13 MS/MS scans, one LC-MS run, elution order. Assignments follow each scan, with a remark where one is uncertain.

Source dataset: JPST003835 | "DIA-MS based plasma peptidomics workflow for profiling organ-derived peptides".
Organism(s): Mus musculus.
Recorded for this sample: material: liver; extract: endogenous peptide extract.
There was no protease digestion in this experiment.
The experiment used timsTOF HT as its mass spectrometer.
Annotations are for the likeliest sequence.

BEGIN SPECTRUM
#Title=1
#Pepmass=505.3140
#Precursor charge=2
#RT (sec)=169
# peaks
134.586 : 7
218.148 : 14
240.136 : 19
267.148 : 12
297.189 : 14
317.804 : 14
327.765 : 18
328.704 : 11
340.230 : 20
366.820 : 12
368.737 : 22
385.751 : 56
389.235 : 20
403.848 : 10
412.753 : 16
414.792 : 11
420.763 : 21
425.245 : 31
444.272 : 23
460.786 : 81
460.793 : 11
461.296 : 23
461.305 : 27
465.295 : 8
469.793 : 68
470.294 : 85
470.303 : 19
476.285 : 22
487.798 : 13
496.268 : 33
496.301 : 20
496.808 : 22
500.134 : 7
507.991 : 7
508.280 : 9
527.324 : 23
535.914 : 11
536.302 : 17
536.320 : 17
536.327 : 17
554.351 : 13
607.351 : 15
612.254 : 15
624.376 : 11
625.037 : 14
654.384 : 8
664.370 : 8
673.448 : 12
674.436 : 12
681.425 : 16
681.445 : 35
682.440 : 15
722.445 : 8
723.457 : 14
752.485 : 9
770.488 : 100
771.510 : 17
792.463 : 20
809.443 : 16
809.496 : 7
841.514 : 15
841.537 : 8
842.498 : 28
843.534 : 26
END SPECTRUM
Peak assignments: 218.148 (y2), 673.448 (y7), 770.488 (y8), 385.751 (y8++), 841.537 (y9), 469.793 (y10++), 240.136 (b3), 536.320 (b6), 607.351 (b7), 664.370 (b8), 792.463 (b9), 460.786 (b10++), 328.704 (y7-NH3++), 412.753 (y9-NH3++), 496.301 (prec-H2O++)
Call: APAPKAAGKKA (0.99)
Modifications: none
Molecular formula: C45H80N14O12

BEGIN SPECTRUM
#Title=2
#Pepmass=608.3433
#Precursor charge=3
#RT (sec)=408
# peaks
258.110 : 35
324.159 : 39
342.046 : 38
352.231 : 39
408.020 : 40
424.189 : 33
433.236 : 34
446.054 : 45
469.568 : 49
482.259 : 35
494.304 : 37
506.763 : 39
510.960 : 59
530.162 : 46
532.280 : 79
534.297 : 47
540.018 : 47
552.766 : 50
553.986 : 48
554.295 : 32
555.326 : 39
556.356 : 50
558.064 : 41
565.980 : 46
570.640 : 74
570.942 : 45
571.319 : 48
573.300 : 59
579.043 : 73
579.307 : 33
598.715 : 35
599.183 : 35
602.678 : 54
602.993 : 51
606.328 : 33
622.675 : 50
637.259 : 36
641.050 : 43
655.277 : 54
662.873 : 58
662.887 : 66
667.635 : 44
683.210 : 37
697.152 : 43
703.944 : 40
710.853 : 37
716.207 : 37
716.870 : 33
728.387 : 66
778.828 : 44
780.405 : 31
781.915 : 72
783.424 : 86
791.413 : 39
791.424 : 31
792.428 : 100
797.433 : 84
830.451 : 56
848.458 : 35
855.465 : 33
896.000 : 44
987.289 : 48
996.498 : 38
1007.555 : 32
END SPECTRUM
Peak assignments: 554.295 (y4), 797.433 (y6), 506.763 (y8++), 606.328 (y10++), 662.873 (y11++), 791.424 (y13++), 571.319 (b10++), 780.405 (y6-NH3), 352.231 (b3-H2O), 482.259 (b4-NH3), 602.678 (prec-NH3+++)
Call: KIQELKASQDKHREL (0.98)
Modifications: none
Molecular formula: C78H135N25O25
Source protein: Acylcarnitine hydrolase (Ces2c, Q91WG0)

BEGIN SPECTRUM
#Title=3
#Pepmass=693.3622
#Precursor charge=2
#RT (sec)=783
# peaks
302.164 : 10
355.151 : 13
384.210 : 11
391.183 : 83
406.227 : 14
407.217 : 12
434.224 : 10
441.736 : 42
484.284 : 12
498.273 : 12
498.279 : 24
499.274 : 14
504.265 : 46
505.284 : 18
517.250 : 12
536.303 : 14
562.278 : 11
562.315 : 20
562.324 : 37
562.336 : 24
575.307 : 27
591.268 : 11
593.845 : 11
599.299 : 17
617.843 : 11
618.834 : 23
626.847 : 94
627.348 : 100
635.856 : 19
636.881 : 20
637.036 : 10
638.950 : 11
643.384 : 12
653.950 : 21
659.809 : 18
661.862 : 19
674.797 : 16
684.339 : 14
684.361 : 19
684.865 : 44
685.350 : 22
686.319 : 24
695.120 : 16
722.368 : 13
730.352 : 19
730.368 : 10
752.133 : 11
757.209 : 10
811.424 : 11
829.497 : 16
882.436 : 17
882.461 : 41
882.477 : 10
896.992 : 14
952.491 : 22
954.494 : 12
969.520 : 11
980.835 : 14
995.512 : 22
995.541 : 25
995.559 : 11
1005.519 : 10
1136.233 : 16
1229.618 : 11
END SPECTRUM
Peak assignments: 391.183 (y3), 504.265 (y4), 575.307 (y5), 722.368 (y6), 1229.618 (y10), 536.303 (b4), 811.424 (b6), 882.461 (b7), 441.736 (b7++), 995.541 (b8), 498.273 (b8++), 562.324 (b9++), 626.847 (b10++), 617.843 (b10-H2O++), 684.361 (prec-H2O++), 627.348 (b10++ M+1)
Call: RLEHQFALKED (0.99)
Modifications: none
Molecular formula: C61H96N18O19
Source protein: Lysosomal alpha-mannosidase (Man2b1, O09159)

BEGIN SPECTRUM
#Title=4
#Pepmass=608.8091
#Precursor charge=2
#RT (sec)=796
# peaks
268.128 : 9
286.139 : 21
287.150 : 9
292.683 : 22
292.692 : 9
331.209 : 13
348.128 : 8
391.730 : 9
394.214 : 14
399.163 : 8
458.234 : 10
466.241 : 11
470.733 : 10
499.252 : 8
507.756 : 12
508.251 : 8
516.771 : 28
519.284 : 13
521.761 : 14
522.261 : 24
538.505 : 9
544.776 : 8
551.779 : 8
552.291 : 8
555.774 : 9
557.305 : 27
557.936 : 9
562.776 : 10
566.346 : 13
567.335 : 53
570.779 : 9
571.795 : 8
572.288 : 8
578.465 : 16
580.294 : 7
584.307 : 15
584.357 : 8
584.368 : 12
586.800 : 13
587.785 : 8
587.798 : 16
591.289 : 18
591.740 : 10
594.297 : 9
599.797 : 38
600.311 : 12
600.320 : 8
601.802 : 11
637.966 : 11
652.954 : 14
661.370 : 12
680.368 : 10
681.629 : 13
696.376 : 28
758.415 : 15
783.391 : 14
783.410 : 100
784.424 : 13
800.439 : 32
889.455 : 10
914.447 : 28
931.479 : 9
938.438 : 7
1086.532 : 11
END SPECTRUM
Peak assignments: 331.209 (y3), 584.368 (y5), 292.683 (y5++), 800.439 (y7), 931.479 (y8), 466.241 (y8++), 516.771 (y9++), 552.291 (y10++), 286.139 (b3), 521.761 (b9++), 567.335 (y5-NH3), 696.376 (y6-NH3), 783.410 (y7-NH3), 914.447 (y8-NH3), 507.756 (y9-H2O++), 508.251 (y9-NH3++), 1086.532 (y10-NH3), 268.128 (b3-H2O), 399.163 (b4-H2O), 562.776 (b10-NH3++), 599.797 (prec-H2O++)
Call: [Acetyl]-AATMSEPRRVG (0.99)
Modifications: acetylation on the N-terminus
Molecular formula: C49H85N17O17S
Source protein: Pyrroline-5-carboxylate reductase 3 (Pycr3, Q9DCC4)

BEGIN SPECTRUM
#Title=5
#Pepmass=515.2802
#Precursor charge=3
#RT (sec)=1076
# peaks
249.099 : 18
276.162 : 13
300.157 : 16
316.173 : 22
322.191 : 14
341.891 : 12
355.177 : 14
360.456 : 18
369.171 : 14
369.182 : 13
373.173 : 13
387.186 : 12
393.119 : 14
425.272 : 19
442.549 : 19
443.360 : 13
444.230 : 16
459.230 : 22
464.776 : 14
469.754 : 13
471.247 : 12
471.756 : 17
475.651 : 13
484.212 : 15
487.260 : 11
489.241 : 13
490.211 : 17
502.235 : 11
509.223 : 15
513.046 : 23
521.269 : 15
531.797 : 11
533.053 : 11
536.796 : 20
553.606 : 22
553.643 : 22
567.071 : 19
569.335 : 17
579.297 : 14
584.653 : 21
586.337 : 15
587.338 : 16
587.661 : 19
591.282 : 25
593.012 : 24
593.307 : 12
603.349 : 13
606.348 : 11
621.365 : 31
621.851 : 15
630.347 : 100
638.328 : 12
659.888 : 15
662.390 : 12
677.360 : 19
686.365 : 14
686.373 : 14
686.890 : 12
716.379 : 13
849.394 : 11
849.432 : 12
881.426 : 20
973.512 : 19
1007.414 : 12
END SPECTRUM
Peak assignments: 630.347 (y5), 973.512 (y8), 487.260 (y8++), 536.796 (y9++), 586.337 (y10++), 621.851 (y11++), 686.373 (y12++), 373.173 (b4), 387.186 (y3-H2O), 677.360 (y12-H2O++), 300.157 (internal EAV)
Call: TAEAVVTEIPKEEK (0.90)
Modifications: none
Molecular formula: C67H114N16O25
Source protein: 60 kDa heat shock protein, mitochondrial (Hspd1, P63038)

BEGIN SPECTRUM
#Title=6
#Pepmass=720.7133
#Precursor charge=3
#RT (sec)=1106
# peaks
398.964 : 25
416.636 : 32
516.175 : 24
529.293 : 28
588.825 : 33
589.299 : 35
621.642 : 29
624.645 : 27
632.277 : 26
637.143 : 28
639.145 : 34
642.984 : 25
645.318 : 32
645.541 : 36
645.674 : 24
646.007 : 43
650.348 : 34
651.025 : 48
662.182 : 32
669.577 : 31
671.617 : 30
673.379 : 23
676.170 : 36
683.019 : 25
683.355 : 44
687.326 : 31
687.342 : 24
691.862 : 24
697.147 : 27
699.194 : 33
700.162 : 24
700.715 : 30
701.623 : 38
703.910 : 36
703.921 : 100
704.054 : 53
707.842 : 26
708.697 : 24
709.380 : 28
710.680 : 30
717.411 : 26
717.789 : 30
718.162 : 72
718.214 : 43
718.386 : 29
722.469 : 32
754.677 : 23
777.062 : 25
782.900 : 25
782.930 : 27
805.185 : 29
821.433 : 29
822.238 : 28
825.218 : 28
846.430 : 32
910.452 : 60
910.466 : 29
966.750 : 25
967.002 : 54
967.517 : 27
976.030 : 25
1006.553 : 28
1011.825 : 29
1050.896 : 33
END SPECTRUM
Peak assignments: 846.430 (y14++), 910.466 (y15++), 967.002 (y16++), 683.019 (y17+++), 673.379 (b11++), 910.452 (y8-H2O), 691.862 (y12-NH3++), 683.355 (y17+++ M+1)
Call: LNLQEYQSKKLMSEHGVR (0.60); else anything else (0.40)

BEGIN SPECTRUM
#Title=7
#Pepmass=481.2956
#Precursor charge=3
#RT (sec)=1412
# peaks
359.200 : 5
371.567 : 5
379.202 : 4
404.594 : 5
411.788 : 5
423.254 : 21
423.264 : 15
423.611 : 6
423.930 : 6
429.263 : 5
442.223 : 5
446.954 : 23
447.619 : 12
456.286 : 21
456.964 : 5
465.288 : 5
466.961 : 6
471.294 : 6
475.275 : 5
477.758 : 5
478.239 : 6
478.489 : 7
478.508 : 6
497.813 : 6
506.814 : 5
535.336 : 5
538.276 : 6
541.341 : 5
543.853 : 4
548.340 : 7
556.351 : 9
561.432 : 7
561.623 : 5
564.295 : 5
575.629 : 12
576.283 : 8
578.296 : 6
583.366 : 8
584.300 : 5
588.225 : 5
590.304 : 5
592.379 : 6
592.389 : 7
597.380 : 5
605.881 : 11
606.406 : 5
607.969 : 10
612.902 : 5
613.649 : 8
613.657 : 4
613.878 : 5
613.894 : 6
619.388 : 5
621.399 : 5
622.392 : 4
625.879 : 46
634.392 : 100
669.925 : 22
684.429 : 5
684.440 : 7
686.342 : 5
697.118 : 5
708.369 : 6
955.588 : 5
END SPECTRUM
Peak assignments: 506.814 (b8++), 556.351 (b9++), 605.881 (b10++), 634.392 (b11++), 592.379 (b5-H2O), 497.813 (b8-H2O++), 625.879 (b11-NH3++)
Call: SPRLRRVFVVGVG (0.90)
Modifications: none
Molecular formula: C65H112N22O15
Source protein: Sterol carrier protein 2 (Scp2, P32020)

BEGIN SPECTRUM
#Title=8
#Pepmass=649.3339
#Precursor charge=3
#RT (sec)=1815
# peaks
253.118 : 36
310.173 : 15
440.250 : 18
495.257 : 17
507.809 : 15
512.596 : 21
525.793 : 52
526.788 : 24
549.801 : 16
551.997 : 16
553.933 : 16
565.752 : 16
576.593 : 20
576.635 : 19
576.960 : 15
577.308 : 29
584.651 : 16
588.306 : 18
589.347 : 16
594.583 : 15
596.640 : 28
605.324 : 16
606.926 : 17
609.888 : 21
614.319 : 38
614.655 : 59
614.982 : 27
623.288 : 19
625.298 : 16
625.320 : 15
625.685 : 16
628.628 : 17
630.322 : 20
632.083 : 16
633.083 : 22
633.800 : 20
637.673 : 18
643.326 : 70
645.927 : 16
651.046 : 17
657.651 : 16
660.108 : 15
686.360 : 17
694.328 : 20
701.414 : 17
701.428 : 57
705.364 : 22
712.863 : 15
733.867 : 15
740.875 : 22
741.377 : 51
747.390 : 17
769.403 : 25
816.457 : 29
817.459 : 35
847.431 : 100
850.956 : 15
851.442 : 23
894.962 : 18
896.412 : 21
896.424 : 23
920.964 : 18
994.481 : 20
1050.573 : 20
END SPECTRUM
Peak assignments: 701.428 (y7), 816.457 (y8), 1050.573 (y10), 525.793 (y10++), 705.364 (y13++), 769.403 (y14++), 850.956 (y15++), 596.640 (y16+++), 630.322 (y17+++), 896.424 (b8), 623.288 (b11++), 920.964 (b17++), 643.326 (prec-H2O+++)
Call: GTSYKDLMPHDLARAALS (0.90)
Modifications: none
Molecular formula: C84H136N24O27S
Source protein: Trifunctional enzyme subunit beta, mitochondrial (Hadhb, Q99JY0)

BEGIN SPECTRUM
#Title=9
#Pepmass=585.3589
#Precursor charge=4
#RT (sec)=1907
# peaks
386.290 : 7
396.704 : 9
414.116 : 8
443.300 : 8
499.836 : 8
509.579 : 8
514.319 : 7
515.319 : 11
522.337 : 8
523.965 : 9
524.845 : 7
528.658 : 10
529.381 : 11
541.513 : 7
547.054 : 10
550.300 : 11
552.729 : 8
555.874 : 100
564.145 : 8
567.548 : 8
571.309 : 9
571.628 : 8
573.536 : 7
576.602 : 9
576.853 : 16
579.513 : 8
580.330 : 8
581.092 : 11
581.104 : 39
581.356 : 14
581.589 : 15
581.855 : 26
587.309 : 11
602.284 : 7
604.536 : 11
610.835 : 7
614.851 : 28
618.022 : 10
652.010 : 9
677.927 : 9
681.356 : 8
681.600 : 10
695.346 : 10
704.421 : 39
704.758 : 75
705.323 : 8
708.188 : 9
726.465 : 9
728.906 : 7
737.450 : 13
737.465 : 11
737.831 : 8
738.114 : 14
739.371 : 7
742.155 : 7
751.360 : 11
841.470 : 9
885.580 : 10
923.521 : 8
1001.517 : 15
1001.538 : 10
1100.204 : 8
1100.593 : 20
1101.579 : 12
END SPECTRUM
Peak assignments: 529.381 (y4), 885.580 (y7), 443.300 (y7++), 555.874 (y9++), 704.421 (y18+++), 737.450 (y19+++), 515.319 (b5), 614.851 (b11++), 841.470 (b15++), 581.104 (prec-NH3++++), 581.356 (prec-NH3++++ M+1), 704.758 (y18+++ M+1)
Call: KVSSLIERISDPKDLKKLLR (0.90)
Modifications: none
Molecular formula: C104H188N30O30
Source protein: Protein disulfide-isomerase A5 (Pdia5, Q921X9)

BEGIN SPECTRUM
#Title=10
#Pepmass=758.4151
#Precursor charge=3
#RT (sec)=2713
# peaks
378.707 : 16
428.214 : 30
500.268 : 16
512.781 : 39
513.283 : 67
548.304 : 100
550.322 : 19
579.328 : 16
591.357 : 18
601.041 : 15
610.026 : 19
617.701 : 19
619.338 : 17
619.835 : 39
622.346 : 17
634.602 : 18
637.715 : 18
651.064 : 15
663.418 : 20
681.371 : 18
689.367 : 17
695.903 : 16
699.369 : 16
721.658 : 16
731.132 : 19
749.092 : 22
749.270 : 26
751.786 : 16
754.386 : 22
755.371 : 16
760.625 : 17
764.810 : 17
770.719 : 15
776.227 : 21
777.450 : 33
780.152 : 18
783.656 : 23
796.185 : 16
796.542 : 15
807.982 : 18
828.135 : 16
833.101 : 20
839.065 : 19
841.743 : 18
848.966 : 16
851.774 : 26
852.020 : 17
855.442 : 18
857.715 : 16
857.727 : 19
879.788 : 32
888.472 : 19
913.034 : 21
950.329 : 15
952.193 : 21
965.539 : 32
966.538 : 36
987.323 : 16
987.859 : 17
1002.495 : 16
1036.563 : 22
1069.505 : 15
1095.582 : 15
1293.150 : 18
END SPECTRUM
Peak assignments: 591.357 (y5), 777.450 (y7), 965.539 (y9), 1036.563 (y10), 428.214 (b5), 512.781 (b11++), 1095.582 (b12), 548.304 (b12++), 619.338 (b14++), 689.367 (b16-H2O++), 966.538 (y9 M+1)
Call: [Acetyl]-AAAATGLRQAAAAAASTSVKPIFS (0.90)
Modifications: acetylation on the N-terminus
Molecular formula: C99H165N29O32
Source protein: NADH dehydrogenase [ubiquinone] 1 alpha subcomplex subunit 6 (Ndufa6, Q9CQZ5)

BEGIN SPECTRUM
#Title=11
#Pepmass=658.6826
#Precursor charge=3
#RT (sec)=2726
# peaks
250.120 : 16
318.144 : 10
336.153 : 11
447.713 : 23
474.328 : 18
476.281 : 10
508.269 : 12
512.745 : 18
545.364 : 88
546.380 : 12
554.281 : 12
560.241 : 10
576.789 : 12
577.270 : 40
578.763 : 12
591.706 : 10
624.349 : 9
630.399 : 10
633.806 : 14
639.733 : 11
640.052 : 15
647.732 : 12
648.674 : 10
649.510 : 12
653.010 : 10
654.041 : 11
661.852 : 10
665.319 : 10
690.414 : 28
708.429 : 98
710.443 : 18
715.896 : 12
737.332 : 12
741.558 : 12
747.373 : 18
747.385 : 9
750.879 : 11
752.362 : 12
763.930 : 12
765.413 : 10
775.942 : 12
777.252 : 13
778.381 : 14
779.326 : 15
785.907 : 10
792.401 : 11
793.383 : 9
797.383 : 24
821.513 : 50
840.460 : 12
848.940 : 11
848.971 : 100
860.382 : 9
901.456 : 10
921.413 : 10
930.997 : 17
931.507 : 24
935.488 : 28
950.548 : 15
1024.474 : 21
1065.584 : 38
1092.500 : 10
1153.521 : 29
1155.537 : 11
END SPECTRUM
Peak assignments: 474.328 (y4), 545.364 (y5), 708.429 (y6), 821.513 (y7), 950.548 (y8), 1065.584 (y9), 848.971 (y14++), 1024.474 (b8), 512.745 (b8++), 1153.521 (b9), 577.270 (b9++), 633.806 (b10++), 690.414 (y6-H2O), 840.460 (y14-NH3++), 250.120 (a2), 653.010 (prec-NH3+++), 318.144 (internal YAT-H2O), 336.153 (internal YAT)
Call: NYFRSQIDELYATIKI (0.90)
Modifications: none
Molecular formula: C91H140N22O27
Source protein: Long-chain-fatty-acid--CoA ligase 1 (Acsl1, P41216)

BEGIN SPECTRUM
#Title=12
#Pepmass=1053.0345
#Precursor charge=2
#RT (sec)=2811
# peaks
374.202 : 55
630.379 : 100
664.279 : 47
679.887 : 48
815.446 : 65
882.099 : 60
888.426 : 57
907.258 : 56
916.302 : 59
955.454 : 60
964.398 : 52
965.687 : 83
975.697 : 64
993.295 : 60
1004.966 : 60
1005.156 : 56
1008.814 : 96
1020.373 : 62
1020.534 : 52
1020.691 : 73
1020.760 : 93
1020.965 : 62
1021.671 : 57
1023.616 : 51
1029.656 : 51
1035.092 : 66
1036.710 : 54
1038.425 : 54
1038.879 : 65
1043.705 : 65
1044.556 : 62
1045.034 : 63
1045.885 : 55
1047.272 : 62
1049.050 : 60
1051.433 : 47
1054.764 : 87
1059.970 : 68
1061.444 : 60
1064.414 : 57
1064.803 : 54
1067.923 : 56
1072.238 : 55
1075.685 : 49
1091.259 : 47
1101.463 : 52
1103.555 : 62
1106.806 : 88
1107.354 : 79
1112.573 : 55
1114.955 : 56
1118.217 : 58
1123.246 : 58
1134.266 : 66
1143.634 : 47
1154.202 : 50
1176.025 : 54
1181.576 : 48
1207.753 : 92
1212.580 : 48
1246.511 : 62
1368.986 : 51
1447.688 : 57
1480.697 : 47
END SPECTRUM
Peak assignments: 1143.634 (y9), 664.279 (b6), 1212.580 (b12)
Call: GGEAYWAGGLHLYTPLPFR (0.60); else anything else (0.40)

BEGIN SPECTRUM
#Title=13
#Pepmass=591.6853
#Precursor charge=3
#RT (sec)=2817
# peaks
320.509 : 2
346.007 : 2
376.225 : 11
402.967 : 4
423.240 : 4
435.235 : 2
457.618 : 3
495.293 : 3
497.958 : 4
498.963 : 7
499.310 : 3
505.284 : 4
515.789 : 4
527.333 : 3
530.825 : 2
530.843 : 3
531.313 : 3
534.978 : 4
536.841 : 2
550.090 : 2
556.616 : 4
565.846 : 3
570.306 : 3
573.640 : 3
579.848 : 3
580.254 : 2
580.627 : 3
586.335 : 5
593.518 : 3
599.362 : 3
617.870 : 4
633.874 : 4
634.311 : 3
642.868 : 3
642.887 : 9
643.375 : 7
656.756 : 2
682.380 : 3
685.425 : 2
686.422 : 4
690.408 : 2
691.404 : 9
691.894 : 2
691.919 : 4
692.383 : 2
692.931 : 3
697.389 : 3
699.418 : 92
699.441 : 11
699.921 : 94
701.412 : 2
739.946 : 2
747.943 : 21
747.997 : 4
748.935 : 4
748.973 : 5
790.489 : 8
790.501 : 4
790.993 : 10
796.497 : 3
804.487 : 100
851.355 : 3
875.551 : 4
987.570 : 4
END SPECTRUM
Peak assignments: 376.225 (y3), 987.570 (b9), 586.335 (b11++), 642.868 (b12++), 699.418 (b13++), 747.943 (b14++), 804.487 (b15++), 505.284 (b5-H2O), 633.874 (b12-H2O++), 690.408 (b13-H2O++), 435.235 (internal HPSL), 699.921 (b13++ M+1)
Call: [Gln->pyro-Glu]-QILGQAKKHPSLIPLF (0.90)
Modifications: cyclisation to pyroglutamate on the N-terminus
Molecular formula: C85H137N21O20
Source protein: Cytochrome c oxidase subunit NDUFA4 (Ndufa4, Q62425)